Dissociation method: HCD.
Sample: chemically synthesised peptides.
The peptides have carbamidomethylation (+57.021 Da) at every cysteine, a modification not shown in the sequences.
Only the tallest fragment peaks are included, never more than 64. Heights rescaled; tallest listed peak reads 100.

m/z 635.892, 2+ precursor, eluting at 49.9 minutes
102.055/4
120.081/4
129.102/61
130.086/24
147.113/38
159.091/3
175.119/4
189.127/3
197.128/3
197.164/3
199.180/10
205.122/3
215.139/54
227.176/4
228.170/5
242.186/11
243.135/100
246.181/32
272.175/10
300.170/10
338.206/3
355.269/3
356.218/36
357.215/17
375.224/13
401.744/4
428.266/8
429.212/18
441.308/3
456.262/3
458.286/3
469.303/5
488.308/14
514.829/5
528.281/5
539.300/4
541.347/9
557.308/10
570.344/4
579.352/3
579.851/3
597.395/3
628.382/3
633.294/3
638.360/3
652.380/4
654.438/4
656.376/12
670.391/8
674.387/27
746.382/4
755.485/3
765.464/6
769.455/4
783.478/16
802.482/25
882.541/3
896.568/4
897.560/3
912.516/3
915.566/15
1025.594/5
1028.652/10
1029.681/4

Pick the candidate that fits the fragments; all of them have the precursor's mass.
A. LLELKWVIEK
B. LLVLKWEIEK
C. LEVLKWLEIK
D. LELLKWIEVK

Best fit: D
In terms of matched b and y ions, the counts are 14 for A, 4 for B, 7 for C and 19 for D.

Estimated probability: 99%
Ion assignments:
| m/z | ion |
|---|---|
| 147.113 | y1 |
| 246.181 | y2 |
| 375.224 | y3 |
| 488.308 | y4 |
| 674.387 | y5 |
| 802.482 | y6 |
| 401.744 | y6 2+ |
| 915.566 | y7 |
| 458.286 | y7 2+ |
| 1028.652 | y8 |
| 514.829 | y8 2+ |
| 579.352 | y9 2+ |
| 243.135 | b2 |
| 356.218 | b3 |
| 469.303 | b4 |
| 597.395 | b5 |
| 783.478 | b6 |
| 896.568 | b7 |
| 1025.594 | b8 |
| 129.102 | y1-H2O |
| 130.086 | y1-NH3 |
| 228.170 | y2-H2O |
| 357.215 | y3-H2O |
| 656.376 | y5-H2O |
| 897.560 | y7-H2O |
| 570.344 | y9-H2O 2+ |
| 338.206 | b3-H2O |
| 765.464 | b6-H2O |
| 215.139 | a2 |
| 441.308 | a4 |
| 755.485 | a6 |
| 199.180 | int. LL-CO |
| 227.176 | int. LL |
| 242.186 | int. LK |
| 272.175 | int. WI-CO |
| 300.170 | int. WI |
| 355.269 | int. LLK |
| 428.266 | int. LKW |
| 429.212 | int. WIE |
| 528.281 | int. WIEV |
| 541.347 | int. LLKW |
| 557.308 | int. KWIE |
| 102.055 | imm(E) |
| 159.091 | imm(W) |
| 579.851 | y9 2+ isotope |